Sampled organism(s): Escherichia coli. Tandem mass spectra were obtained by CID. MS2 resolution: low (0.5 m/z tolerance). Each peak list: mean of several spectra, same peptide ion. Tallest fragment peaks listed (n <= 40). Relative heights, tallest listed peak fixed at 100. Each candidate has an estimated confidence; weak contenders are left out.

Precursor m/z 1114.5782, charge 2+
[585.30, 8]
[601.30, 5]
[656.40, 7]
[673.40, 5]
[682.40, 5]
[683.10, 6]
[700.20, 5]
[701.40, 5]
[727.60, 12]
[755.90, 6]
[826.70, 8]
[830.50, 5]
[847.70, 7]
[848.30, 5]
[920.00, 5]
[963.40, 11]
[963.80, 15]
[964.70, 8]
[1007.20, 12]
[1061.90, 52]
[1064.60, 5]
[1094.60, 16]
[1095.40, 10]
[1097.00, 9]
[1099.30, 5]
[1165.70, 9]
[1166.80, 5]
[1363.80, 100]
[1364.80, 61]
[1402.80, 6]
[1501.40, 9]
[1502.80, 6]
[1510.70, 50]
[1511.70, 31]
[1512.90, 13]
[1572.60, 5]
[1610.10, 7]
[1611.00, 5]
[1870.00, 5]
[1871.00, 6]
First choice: SQSSNDVFPTAMHVAALLALR
Estimated probability: 99%
Close rivals: nothing close
PTMs: none; Monoisotopic mass: 2227.1419 Da; Protein: Fumarate hydratase class II (fumC, P05042); Position in protein: 137-157; Residues the ladder does not order: S1-Q2, N5-D6, P9-T10, M12-H13, A19-R21
Peak assignments:
- y5, 585.30
- y6, 656.40
- y7, 727.60
- y8, 826.70
- y10, 1094.60
- y11, 1165.70
- y13, 1363.80
- y13^2, 682.40
- y14, 1510.70
- y14^2, 755.90
- y15, 1610.10
- y17^2, 920.00
- y19^2, 1007.20
- b13, 1402.80
- b14, 1501.40
- b15, 1572.60
- b18, 1870.00
- y13-H2O^2, 673.40
- b6-H2O, 601.30
- b7-H2O, 700.20
- b8-NH3, 848.30
- y9 or y18^2, 963.40
- y10 13C, 1095.40
- y11 13C, 1166.80
- y13 13C, 1364.80
- y14 13C, 1511.70
- y15 13C, 1611.00
- b18 13C, 1871.00